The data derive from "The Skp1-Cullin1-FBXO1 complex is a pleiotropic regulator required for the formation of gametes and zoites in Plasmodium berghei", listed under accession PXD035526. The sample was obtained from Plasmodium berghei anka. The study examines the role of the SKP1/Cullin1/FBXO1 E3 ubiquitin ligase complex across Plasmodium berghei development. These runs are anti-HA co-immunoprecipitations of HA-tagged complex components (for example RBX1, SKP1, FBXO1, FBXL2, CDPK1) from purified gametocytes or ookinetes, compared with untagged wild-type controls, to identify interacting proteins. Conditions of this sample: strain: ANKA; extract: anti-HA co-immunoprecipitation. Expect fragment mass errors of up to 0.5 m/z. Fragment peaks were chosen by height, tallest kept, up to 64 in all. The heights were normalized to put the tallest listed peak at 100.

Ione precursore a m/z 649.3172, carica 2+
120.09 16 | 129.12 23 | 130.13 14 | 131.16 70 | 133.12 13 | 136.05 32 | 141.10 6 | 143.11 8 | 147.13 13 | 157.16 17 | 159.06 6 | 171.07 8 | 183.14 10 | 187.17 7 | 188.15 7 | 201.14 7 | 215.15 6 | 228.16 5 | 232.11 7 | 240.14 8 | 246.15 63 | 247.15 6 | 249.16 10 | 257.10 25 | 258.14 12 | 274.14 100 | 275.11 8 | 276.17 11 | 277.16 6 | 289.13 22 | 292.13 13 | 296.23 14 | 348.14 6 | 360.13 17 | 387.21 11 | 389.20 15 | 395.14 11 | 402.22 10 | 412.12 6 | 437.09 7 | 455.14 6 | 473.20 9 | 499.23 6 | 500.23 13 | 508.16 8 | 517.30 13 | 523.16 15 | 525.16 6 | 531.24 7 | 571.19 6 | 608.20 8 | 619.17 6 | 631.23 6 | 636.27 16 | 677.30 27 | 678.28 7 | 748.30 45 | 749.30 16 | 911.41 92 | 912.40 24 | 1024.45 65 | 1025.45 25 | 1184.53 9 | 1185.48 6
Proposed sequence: LC[Carbamidomethyl]IYAC[Carbamidomethyl]QIEK (near certain)
Molecular formula: C56H92N14O17S2 | Calculated monoisotopic mass: 1296.6206 Da | Explained intensity: 59% | Bonds covered: 9 of 9 | Order not shown by the fragments: none
Annotated peaks: {"147.13": "y(1)", "276.17": "y(2)", "389.20": "y(3)", "517.30": "y(4)", "677.30": "y(5)", "748.30": "y(6)", "911.41": "y(7)", "1024.45": "y(8)", "1184.53": "y(9)", "274.14": "b(2)", "387.21": "b(3)", "129.12": "y(1)-H2O", "499.23": "y(4)-H2O", "500.23": "y(4)-NH3", "257.10": "b(2)-NH3", "246.15": "a(2)", "136.05": "immonium Y", "678.28": "y(5) 13C", "749.30": "y(6) 13C", "912.40": "y(7) 13C", "1025.45": "y(8) 13C", "1185.48": "y(9) 13C"}